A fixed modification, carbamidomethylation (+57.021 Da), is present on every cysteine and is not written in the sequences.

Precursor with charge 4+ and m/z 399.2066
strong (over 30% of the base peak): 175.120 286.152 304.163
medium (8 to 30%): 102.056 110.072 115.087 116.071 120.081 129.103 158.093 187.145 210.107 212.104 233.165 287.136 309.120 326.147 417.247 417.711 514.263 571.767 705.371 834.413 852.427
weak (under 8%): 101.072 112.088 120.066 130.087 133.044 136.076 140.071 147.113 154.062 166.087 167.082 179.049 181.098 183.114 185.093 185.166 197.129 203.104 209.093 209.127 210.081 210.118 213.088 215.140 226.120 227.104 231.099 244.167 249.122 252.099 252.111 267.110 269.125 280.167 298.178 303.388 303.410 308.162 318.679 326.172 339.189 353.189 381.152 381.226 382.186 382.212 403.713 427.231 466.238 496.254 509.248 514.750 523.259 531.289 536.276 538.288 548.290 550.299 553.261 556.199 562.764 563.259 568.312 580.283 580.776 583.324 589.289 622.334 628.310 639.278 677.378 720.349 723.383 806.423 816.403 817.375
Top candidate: ETIKNHEPNNLER
Confidence: almost certain
Formula: C66H108N22O24
Monoisotopic mass: 1592.7907 Da
Mass error: +4.1 ppm
Backbone bonds with an ion: 7 of 12
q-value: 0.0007
From protein: UPF0389 protein CG9231 (CG9231, Q9VW12)
Taxon: Drosophila melanogaster
Precursor neutral mass: 1592.797 Da
Order not shown by the fragments: E1-T2, I3-H6, P8-N9
Explained peaks: 175.12: y1; 304.16: y2; 417.25: y3; 209.13: y3²⁺; 531.29: y4; 231.10: b2; 723.38: b6; 852.43: b7; 589.29: b10²⁺; 158.09: y1-NH3; 286.15: y2-H2O; 287.14: y2-NH3; 514.26: y4-NH3; 628.31: y5-NH3; 553.26: y9-NH3²⁺; 213.09: b2-H2O; 326.17: b3-H2O; 568.31: b5-H2O; 705.37: b6-H2O; 353.19: b6-H2O²⁺; 834.41: b7-H2O; 417.71: b7-H2O²⁺; 466.24: b8-H2O²⁺; 523.26: b9-H2O²⁺; 580.28: b10-H2O²⁺; 580.78: b10-NH3²⁺; 102.06: a1; 203.10: a2; 187.15: int(TI-CO); 197.13: int(TI-H2O); 209.09: int(EP-H2O); 212.10: int(PN); 215.14: int(TI); 227.10: int(EP); 252.11: int(NH); 267.11: int(HE); 326.15: int(PNN); 381.15: int(NHE); 509.25: int(KNHE); 110.07: H immonium; 112.09: R-NH3 immonium

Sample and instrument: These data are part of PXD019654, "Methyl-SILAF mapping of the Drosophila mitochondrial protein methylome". The sample derives from Drosophila melanogaster. Proteins were cut into peptides with trypsin. The fragments were produced by HCD.